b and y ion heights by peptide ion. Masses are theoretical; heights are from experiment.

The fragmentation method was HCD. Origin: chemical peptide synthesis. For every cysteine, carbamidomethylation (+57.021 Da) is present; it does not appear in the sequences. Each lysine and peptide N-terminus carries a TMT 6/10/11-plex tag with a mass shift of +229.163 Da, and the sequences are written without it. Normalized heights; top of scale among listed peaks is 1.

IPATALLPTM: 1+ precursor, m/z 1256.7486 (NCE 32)
- Peak: 343.254, Intensity: 0.42 b1
- Peak: 348.159, Intensity: 0.06 y3
- Peak: 440.307, Intensity: 0.02 b2
- Peak: 461.243, Intensity: 0.03 y4
- Peak: 511.344, Intensity: 0.07 b3
- Peak: 612.392, Intensity: 0.15 b4
- Peak: 683.429, Intensity: 0.46 b5
- Peak: 796.513, Intensity: 1.00 b6
- Peak: 909.597, Intensity: 0.91 b7
- Peak: 914.502, Intensity: 0.04 y9
- Peak: 1107.698, Intensity: 0.03 b9

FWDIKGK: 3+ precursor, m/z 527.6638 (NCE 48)
- Peak: 376.276, Intensity: 0.32 y1
- Peak: 377.239, Intensity: 0.85 b1
- Peak: 395.781, Intensity: 0.09 y3 2+
- Peak: 433.297, Intensity: 1.00 y2
- Peak: 452.323, Intensity: 0.46 y4 2+
- Peak: 509.837, Intensity: 0.12 y5 2+
- Peak: 563.318, Intensity: 0.14 b2
- Peak: 574.847, Intensity: 0.02 b5 2+
- Peak: 602.876, Intensity: 0.06 y6 2+
- Peak: 678.345, Intensity: 0.95 b3
- Peak: 790.555, Intensity: 0.04 y3
- Peak: 791.429, Intensity: 0.10 b4
- Peak: 1018.666, Intensity: 0.03 y5

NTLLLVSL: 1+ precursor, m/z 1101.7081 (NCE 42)
- Peak: 219.134, Intensity: 0.02 y2
- Peak: 344.213, Intensity: 0.51 b1
- Peak: 445.261, Intensity: 1.00 b2
- Peak: 558.345, Intensity: 0.87 b3
- Peak: 671.429, Intensity: 0.41 b4
- Peak: 784.513, Intensity: 0.07 b5

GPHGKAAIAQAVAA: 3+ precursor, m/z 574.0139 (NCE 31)
- Peak: 161.092, Intensity: 0.22 y2
- Peak: 260.160, Intensity: 0.03 y3
- Peak: 468.295, Intensity: 0.03 b5 2+
- Peak: 503.814, Intensity: 0.03 b6 2+
- Peak: 539.332, Intensity: 0.14 b7 2+
- Peak: 595.874, Intensity: 0.22 b8 2+
- Peak: 631.393, Intensity: 0.28 b9 2+
- Peak: 695.422, Intensity: 0.42 b10 2+
- Peak: 730.941, Intensity: 1.00 b11 2+
- Peak: 780.475, Intensity: 0.25 b12 2+

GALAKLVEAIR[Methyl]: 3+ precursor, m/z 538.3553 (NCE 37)
- Peak: 189.135, Intensity: 0.86 y1
- Peak: 287.192, Intensity: 0.06 b1
- Peak: 302.219, Intensity: 0.04 y2
- Peak: 358.229, Intensity: 0.09 b2
- Peak: 373.256, Intensity: 0.27 y3
- Peak: 450.308, Intensity: 0.29 b5 2+
- Peak: 471.313, Intensity: 0.09 b3
- Peak: 502.298, Intensity: 0.08 y4
- Peak: 506.850, Intensity: 0.41 b6 2+
- Peak: 536.358, Intensity: 0.07 y7 2+
- Peak: 556.384, Intensity: 0.34 b7 2+
- Peak: 571.877, Intensity: 0.11 y8 2+
- Peak: 601.367, Intensity: 0.08 y5
- Peak: 620.905, Intensity: 0.89 b8 2+
- Peak: 628.419, Intensity: 0.11 y9 2+
- Peak: 656.424, Intensity: 1.00 b9 2+
- Peak: 663.937, Intensity: 0.07 y10 2+
- Peak: 712.966, Intensity: 0.30 b10 2+
- Peak: 714.451, Intensity: 0.09 y6

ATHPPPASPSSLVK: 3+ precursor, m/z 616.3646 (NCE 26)
- Peak: 270.161, Intensity: 0.03 b3 2+
- Peak: 318.687, Intensity: 0.06 b4 2+
- Peak: 367.213, Intensity: 0.03 b5 2+
- Peak: 376.276, Intensity: 0.12 y1
- Peak: 402.255, Intensity: 0.04 b2
- Peak: 430.276, Intensity: 0.14 y6 2+
- Peak: 451.258, Intensity: 0.09 b7 2+
- Peak: 473.792, Intensity: 0.03 y7 2+
- Peak: 475.344, Intensity: 0.13 y2
- Peak: 494.774, Intensity: 0.10 b8 2+
- Peak: 539.314, Intensity: 0.73 b3
- Peak: 543.301, Intensity: 0.01 b9 2+
- Peak: 557.837, Intensity: 0.04 y9 2+
- Peak: 586.817, Intensity: 0.04 b10 2+
- Peak: 588.428, Intensity: 0.04 y3
- Peak: 606.363, Intensity: 0.21 y10 2+
- Peak: 630.333, Intensity: 0.05 b11 2+
- Peak: 636.367, Intensity: 0.02 b4
- Peak: 654.890, Intensity: 1.00 y11 2+
- Peak: 675.460, Intensity: 0.06 y4
- Peak: 686.875, Intensity: 0.07 b12 2+
- Peak: 736.409, Intensity: 0.03 b13 2+
- Peak: 762.492, Intensity: 0.05 y5
- Peak: 859.545, Intensity: 0.20 y6
- Peak: 901.509, Intensity: 0.02 b7
- Peak: 946.577, Intensity: 0.07 y7
- Peak: 988.541, Intensity: 0.05 b8
- Peak: 1017.614, Intensity: 0.02 y8
- Peak: 1114.667, Intensity: 0.09 y9
- Peak: 1211.720, Intensity: 0.04 y10

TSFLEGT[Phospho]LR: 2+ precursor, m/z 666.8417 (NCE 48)
- Peak: 175.119, Intensity: 1.00 y1
- Peak: 288.203, Intensity: 0.37 y2
- Peak: 331.218, Intensity: 0.32 b1
- Peak: 418.250, Intensity: 0.62 b2
- Peak: 565.318, Intensity: 0.74 b3
- Peak: 678.402, Intensity: 0.27 b4
- Peak: 807.445, Intensity: 0.14 b5
- Peak: 864.466, Intensity: 0.05 b6

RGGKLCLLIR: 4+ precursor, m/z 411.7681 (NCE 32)
- Peak: 175.119, Intensity: 0.92 y1
- Peak: 193.639, Intensity: 0.08 b1 2+
- Peak: 201.147, Intensity: 0.02 y3 2+
- Peak: 222.150, Intensity: 0.02 b2 2+
- Peak: 250.661, Intensity: 0.01 b3 2+
- Peak: 257.689, Intensity: 0.01 y4 2+
- Peak: 286.529, Intensity: 0.07 b4 3+
- Peak: 288.203, Intensity: 0.36 y2
- Peak: 324.224, Intensity: 0.12 b5 3+
- Peak: 337.705, Intensity: 0.04 y5 2+
- Peak: 377.567, Intensity: 0.50 b6 3+
- Peak: 386.271, Intensity: 0.02 b1
- Peak: 394.247, Intensity: 0.04 y6 2+
- Peak: 401.287, Intensity: 0.73 y3
- Peak: 415.262, Intensity: 0.66 b7 3+
- Peak: 429.290, Intensity: 0.03 b4 2+
- Peak: 443.293, Intensity: 0.03 b2
- Peak: 452.957, Intensity: 1.00 b8 3+
- Peak: 485.832, Intensity: 0.09 b5 2+
- Peak: 490.651, Intensity: 0.49 b9 3+
- Peak: 500.314, Intensity: 0.08 b3
- Peak: 514.371, Intensity: 0.56 y4
- Peak: 565.847, Intensity: 0.08 b6 2+
- Peak: 572.875, Intensity: 0.03 y7 2+
- Peak: 601.386, Intensity: 0.13 y8 2+
- Peak: 622.389, Intensity: 0.35 b7 2+
- Peak: 629.897, Intensity: 0.15 y9 2+
- Peak: 674.402, Intensity: 0.46 y5
- Peak: 678.931, Intensity: 0.29 b8 2+
- Peak: 787.486, Intensity: 0.10 y6

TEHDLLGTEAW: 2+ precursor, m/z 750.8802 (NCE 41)
- Peak: 205.097, Intensity: 0.18 y1
- Peak: 276.134, Intensity: 0.05 y2
- Peak: 331.218, Intensity: 0.05 b1
- Peak: 413.219, Intensity: 0.42 b5 2+
- Peak: 460.260, Intensity: 0.42 b2
- Peak: 469.761, Intensity: 0.05 b6 2+
- Peak: 498.272, Intensity: 0.05 b7 2+
- Peak: 597.319, Intensity: 0.16 b3
- Peak: 712.346, Intensity: 1.00 b4
- Peak: 825.430, Intensity: 0.24 b5
- Peak: 938.514, Intensity: 0.05 b6
- Peak: 995.536, Intensity: 0.03 b7